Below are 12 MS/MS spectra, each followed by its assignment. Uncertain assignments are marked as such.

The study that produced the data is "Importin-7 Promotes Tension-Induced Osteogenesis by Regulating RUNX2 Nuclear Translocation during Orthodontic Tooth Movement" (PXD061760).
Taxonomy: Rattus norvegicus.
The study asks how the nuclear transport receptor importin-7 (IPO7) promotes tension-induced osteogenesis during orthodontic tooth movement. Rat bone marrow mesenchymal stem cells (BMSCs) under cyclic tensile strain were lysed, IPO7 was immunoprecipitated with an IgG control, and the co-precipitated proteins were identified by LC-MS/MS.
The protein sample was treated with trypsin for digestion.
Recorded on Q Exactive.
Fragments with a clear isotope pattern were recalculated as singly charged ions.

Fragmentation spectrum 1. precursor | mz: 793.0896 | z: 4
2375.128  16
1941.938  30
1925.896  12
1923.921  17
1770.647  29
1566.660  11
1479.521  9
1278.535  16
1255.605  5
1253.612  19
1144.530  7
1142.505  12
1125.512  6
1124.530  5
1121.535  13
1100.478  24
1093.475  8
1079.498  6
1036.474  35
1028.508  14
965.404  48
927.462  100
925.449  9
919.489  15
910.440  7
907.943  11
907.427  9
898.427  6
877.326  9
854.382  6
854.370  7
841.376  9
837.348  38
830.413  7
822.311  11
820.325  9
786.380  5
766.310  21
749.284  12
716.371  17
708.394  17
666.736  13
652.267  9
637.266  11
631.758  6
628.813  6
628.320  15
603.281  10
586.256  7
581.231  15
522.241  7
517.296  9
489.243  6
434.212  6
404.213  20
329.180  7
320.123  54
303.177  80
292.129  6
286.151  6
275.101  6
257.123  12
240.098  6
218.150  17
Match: none found
Observed mass: 3168.329 Da

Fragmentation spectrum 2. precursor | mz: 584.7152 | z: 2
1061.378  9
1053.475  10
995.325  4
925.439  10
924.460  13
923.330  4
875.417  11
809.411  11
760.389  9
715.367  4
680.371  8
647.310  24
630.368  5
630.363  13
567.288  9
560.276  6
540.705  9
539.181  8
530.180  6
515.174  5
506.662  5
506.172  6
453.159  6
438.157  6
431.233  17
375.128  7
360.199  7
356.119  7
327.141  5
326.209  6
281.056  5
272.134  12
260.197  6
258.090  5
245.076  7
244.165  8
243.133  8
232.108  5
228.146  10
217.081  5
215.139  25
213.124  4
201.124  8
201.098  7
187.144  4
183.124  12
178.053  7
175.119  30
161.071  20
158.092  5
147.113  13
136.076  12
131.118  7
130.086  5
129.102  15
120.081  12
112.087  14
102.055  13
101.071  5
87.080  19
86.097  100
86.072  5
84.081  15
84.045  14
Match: not identified
Observed mass: 1167.416 Da

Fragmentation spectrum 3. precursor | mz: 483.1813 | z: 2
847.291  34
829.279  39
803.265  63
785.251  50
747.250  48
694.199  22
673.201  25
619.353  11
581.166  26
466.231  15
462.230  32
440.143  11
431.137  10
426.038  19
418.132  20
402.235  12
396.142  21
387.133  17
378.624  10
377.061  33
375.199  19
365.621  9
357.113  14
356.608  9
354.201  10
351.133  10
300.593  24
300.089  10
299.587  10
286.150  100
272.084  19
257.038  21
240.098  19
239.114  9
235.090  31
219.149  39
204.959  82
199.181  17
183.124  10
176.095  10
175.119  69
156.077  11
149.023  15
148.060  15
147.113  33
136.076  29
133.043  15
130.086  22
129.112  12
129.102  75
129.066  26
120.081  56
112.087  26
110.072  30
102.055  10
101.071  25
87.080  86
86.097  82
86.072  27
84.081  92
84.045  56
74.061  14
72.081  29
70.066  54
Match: no peptide assigned
Observed mass: 964.348 Da

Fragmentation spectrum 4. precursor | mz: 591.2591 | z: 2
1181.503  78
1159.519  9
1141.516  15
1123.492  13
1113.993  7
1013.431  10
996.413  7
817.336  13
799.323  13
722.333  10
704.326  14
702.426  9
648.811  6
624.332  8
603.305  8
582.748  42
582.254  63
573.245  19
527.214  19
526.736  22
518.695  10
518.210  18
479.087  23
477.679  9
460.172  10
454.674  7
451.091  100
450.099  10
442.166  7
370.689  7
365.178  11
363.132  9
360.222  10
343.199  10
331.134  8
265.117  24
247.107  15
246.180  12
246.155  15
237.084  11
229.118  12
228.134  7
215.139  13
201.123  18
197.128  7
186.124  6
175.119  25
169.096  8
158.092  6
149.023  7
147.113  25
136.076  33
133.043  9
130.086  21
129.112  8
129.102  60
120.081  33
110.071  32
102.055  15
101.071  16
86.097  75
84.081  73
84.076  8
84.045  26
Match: no reliable match
Observed mass: 1180.504 Da

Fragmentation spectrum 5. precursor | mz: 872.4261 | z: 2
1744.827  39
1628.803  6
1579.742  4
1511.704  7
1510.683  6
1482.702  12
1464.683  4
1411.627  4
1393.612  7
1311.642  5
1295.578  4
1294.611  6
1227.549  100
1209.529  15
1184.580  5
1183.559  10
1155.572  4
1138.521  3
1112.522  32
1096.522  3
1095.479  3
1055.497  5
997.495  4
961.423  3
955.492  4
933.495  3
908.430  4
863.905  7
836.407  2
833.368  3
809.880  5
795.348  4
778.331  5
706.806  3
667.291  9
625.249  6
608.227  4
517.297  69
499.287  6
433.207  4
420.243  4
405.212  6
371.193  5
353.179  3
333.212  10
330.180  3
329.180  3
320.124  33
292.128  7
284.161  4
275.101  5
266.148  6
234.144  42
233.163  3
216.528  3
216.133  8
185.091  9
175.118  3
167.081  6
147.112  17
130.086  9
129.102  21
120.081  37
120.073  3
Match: none found
Observed mass: 1742.838 Da

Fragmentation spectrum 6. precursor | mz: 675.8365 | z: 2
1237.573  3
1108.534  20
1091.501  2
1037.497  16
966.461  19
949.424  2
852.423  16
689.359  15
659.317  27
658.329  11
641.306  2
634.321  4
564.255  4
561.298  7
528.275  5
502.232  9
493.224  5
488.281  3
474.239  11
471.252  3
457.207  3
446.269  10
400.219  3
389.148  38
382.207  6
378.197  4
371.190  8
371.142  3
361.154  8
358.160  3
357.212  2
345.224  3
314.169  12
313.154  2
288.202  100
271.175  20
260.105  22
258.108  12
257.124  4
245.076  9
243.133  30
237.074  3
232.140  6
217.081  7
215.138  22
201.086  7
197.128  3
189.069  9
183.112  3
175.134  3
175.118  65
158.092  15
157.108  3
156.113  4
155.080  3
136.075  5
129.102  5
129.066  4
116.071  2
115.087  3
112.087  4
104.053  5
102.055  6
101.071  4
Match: none found
Observed mass: 1349.658 Da

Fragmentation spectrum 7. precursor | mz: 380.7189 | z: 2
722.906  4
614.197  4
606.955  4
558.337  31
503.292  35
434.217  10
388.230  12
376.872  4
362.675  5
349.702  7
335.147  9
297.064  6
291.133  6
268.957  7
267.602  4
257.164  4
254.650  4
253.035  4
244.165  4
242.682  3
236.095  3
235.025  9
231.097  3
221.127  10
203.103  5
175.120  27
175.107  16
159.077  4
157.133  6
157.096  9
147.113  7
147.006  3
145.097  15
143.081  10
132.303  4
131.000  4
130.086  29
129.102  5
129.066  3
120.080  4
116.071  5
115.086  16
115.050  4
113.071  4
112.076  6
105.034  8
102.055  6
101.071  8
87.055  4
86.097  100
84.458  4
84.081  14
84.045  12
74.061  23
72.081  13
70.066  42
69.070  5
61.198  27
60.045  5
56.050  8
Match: unknown
Observed mass: 759.423 Da

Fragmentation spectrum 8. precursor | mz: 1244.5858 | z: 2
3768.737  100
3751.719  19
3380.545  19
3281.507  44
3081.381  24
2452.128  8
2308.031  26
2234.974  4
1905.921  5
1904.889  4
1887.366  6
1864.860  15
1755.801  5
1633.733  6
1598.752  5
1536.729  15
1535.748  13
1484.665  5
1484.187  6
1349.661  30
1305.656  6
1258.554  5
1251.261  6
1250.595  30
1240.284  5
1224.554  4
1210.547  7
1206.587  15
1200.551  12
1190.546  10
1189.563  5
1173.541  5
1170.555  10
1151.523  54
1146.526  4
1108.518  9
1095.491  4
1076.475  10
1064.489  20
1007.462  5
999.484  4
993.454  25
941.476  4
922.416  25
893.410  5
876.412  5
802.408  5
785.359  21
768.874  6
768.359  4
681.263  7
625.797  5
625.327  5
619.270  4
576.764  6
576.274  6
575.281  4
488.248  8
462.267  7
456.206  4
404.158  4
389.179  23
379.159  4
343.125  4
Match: no confident match
Observed mass: 2487.157 Da

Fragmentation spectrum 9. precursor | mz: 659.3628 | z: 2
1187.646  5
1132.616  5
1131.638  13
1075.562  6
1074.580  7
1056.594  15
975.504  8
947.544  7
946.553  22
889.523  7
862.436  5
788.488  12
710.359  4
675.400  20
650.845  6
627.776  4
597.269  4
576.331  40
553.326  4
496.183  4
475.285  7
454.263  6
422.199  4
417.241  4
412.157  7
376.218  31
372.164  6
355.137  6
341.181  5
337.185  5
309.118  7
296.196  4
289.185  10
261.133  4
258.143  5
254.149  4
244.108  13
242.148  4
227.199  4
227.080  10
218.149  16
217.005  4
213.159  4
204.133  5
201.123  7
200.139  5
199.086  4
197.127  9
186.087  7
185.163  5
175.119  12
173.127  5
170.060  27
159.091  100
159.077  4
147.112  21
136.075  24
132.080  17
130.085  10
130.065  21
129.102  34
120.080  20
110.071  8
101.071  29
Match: unassigned
Observed mass: 1316.711 Da

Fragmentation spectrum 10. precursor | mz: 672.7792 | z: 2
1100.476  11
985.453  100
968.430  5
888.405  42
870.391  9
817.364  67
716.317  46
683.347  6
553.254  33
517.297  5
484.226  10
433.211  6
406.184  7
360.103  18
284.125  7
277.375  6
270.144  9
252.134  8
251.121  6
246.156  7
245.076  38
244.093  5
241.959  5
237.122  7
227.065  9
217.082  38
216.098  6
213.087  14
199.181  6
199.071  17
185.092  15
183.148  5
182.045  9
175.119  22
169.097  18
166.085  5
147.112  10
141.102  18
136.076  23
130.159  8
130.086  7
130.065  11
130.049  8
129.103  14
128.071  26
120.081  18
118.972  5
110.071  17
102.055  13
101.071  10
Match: no peptide assigned
Observed mass: 1343.544 Da

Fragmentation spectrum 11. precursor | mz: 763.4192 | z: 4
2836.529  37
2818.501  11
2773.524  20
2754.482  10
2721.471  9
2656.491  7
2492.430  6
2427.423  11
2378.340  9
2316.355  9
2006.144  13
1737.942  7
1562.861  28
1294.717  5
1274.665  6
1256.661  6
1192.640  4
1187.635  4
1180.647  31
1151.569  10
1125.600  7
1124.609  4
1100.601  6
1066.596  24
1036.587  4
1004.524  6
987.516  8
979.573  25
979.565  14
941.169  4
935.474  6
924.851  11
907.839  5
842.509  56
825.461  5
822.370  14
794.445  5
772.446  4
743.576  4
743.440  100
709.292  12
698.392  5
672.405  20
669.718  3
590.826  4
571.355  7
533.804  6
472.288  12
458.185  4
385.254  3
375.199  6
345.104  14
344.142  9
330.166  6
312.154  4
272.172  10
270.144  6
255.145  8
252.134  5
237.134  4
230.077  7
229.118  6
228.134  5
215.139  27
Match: unassigned
Observed mass: 3049.648 Da

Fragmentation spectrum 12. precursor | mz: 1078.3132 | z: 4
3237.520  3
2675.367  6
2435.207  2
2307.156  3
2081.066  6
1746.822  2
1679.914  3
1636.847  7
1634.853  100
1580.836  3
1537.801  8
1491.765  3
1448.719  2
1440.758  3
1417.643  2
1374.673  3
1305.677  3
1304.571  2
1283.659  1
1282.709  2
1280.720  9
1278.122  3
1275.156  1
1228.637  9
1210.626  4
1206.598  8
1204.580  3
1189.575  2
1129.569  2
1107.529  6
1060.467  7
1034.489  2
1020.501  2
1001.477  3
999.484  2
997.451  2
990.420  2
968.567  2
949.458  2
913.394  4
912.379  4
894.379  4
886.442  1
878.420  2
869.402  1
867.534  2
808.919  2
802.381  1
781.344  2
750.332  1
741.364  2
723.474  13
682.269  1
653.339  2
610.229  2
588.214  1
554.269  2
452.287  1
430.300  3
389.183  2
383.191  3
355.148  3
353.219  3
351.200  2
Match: no reliable match
Observed mass: 4309.224 Da